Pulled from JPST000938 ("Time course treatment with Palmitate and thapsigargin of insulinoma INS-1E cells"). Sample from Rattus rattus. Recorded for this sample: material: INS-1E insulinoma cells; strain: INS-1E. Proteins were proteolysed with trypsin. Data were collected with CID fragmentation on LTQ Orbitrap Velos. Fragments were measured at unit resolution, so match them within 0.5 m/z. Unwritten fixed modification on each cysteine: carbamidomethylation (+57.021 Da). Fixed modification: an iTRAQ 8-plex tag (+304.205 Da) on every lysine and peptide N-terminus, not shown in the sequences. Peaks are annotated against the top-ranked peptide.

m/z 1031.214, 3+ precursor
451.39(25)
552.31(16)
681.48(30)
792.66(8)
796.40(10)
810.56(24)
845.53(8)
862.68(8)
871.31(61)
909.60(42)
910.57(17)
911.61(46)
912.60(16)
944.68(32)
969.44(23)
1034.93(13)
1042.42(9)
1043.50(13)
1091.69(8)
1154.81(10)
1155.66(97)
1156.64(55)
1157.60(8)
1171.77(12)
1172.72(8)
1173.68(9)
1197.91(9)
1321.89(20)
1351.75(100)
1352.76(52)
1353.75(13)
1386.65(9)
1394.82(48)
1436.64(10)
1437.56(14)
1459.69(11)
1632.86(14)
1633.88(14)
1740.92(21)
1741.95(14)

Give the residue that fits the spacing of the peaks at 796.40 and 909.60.
Here the gap is 113.20, a match for leucine or isoleucine (L/I) with its residue mass of 113.08.

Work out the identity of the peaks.
451.39 -> y1+ +K, 552.31 -> y2+ +T, 681.48 -> y3+ +E, 810.56 -> y4+ +E, 911.61 -> y5+ +T, 1171.77 -> y7+ +FL, 1459.69 -> y9+ +CQ, 1740.92 -> y12+ +PAI, 871.31 -> y12++, 969.44 -> y14++ +PV, 1042.42 -> y15++ +F, 796.40 -> b4+, 909.60 -> b5+ +I, 1155.66 -> b7+ +VF, 1351.75 -> b9+ +PV, 1632.86 -> b12+ +PAI, 1034.93 -> b15++ +CQF, 1154.81 -> y7-NH3+, 910.57 -> b5+ M+1, 912.60 -> y5+ M+1, 1156.64 -> b7+ M+1, 1172.72 -> y7+ M+1, 1352.76 -> b9+ M+1, 1633.88 -> b12+ M+1, 1741.95 -> y12+ M+1

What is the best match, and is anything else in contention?
SM[Oxidation]EQIVFPVPAICQFLTEETK (prob. 99%)

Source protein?
Inositol 1,4,5-trisphosphate-gated calcium channel ITPR3 (Itpr3, Q63269, Rattus norvegicus), residues 2131 to 2151.

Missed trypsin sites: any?
There are none.